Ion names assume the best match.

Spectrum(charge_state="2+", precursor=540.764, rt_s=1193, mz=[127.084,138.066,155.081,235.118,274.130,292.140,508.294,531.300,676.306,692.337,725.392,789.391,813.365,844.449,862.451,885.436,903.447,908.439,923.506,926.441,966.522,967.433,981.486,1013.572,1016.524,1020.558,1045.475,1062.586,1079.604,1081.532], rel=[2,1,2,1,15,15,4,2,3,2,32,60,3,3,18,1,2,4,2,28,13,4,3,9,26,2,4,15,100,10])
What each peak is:
692.337  y5
789.391  y6 +P
926.441  y7 +H
155.081  b2 +GP
292.140  b3 +H
725.392  y6-CH4SO
862.451  y7-CH4SO
908.439  y7-H2O
274.130  b3-H2O
885.436  b8-CH4SO
Candidate: GPHPQREM[Oxidation]L
ID confidence: very likely
Modified residues: oxidation on M8; Intensity explained: 46%; Bonds covered: 3 of 8; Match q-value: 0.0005; Source protein: Hyccin (HYCC1, Q9BYI3); Protein positions: 164-172; Protein's organism: Homo sapiens; Order not fixed by the main ion series: G1-P2, Q5-L9

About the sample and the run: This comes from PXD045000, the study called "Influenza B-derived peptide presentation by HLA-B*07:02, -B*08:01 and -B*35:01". The biological source of the sample is Homo sapiens. The study identifies influenza B virus peptides presented by HLA-B*07:02, -B*08:01 and -B*35:01, using C1R B-lymphoblastoid cells transfected with each allele, infected with influenza B or left uninfected, and profiling HLA class I immunopeptidomes. This deposit holds the uninfected C1R.B*07:02 and C1R.B*35:01 samples, each split into 9 peptide fraction pools. Sample conditions: strain: C1R.B*07:02; material: B-lymphoblastoid cells; genotype: transfected with HLA-B*07:02; treatment: uninfected; extract: HLA class I peptides immunopurified with W6/32 antibody; fraction: pool 2. The spectra come from peptides that were not subjected to protease digestion. Instrument = Q Exactive.